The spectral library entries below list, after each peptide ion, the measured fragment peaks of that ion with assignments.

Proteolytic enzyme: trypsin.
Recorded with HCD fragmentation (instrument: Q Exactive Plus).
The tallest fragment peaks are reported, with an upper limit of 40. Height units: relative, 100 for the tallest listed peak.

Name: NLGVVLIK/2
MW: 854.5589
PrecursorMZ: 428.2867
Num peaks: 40
70.066 12
70.663 6
72.081 23 Imm-V
73.047 8
84.081 10 Imm-K-NH3
86.097 88 Imm-L/I
87.055 6 a1
88.039 12
91.057 22
98.984 8
110.071 4
120.080 11
129.102 15 y1-H2O
130.086 8 y1-NH3
136.075 4
143.117 10
147.112 16 y1
149.044 5
155.117 7
157.133 4
167.055 22
175.118 4
183.112 11
199.180 10
200.138 43 a2
202.107 4
208.952 4
225.043 4
227.174 6
228.134 6 b2
244.164 9
256.164 18 GVV internal
260.196 7 y2
341.017 5
359.027 100
369.248 12 LGVV internal
373.280 6 y3
376.256 5
411.260 5
628.436 13 y6
Assignment confidence: probable